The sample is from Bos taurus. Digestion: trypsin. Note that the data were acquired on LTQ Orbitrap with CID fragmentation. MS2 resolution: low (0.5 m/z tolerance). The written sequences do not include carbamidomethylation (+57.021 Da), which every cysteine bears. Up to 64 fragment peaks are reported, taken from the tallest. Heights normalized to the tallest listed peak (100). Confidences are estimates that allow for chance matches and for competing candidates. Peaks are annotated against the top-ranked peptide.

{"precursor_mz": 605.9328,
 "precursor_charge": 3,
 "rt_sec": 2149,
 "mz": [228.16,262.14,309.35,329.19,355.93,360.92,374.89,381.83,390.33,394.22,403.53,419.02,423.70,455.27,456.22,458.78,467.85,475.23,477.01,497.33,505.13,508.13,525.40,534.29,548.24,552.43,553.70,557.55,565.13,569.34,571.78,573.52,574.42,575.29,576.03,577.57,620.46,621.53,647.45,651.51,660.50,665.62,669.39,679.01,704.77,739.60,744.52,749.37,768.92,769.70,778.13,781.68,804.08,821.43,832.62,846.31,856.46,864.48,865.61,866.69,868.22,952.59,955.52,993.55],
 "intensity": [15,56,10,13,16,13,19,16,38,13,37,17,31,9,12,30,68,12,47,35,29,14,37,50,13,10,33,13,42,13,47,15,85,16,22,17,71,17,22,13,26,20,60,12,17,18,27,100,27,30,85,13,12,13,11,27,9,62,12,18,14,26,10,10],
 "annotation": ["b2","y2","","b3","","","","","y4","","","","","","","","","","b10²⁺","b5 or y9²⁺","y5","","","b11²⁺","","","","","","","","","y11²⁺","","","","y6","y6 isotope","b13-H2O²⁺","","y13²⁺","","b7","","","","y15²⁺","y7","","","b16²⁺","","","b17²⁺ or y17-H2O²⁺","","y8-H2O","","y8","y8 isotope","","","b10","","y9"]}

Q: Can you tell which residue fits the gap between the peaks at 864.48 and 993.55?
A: A residue mass of 129.04, that of glutamate (E), matches the observed gap of 129.07.

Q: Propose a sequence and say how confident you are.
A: RATPADGPGEDEDDGASR
Certainty: 99%